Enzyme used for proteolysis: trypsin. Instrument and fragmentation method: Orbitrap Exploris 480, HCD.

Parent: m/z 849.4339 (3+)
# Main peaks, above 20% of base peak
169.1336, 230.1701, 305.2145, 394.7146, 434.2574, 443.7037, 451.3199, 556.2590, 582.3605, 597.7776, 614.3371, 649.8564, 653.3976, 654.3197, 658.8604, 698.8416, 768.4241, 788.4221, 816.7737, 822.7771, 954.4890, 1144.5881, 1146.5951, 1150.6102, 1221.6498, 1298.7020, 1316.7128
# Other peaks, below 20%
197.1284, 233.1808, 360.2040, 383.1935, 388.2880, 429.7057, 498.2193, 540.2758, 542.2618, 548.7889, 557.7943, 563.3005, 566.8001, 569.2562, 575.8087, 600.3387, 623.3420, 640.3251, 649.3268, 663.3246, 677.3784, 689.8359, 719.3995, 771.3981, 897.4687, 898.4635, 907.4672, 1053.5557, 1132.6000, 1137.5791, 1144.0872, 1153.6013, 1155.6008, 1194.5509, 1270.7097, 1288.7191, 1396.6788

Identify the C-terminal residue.
That is lysine (K).

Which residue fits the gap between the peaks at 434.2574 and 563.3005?
The peaks are 129.0431 apart, matching glutamate (E) with residue mass 129.0426.

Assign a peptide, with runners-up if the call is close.
(+304.21)-EERS(+79.97)PQTLAPVGEDAMK(+304.21) 0.99

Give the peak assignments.
169.1336,PV-28 internal
197.1284,PV internal
305.2145,cleaved tag
360.2040,b3^2+
383.1935,PVGE internal
394.7146,b4-98^2+
434.2574,b1
443.7037,b4^2+
451.3199,y1
498.2193,PVGED internal
556.2590,b6^2+
557.7943,b7-98^2+
563.3005,b2
566.8001,y8-18^2+
569.2562,PVGEDA internal
575.8087,y8^2+
582.3605,y2
597.7776,b7-18^2+
614.3371,b8-98^2+
649.8564,b9-98^2+
653.3976,y3
654.3197,b8-18^2+
658.8604,y10-18^2+
663.3246,b8^2+
689.8359,b9-18^2+
698.8416,b9^2+
719.3995,b3
768.4241,y4
788.4221,b4-98
816.7737,p-98^3+
897.4687,y5
898.4635,b14-98^2+
954.4890,y6
1053.5557,y7
1132.6000,y8-18
1150.6102,y8
1194.5509,b7-18
1221.6498,y9
1298.7020,b9-98
1316.7128,y10-18
1396.6788,b9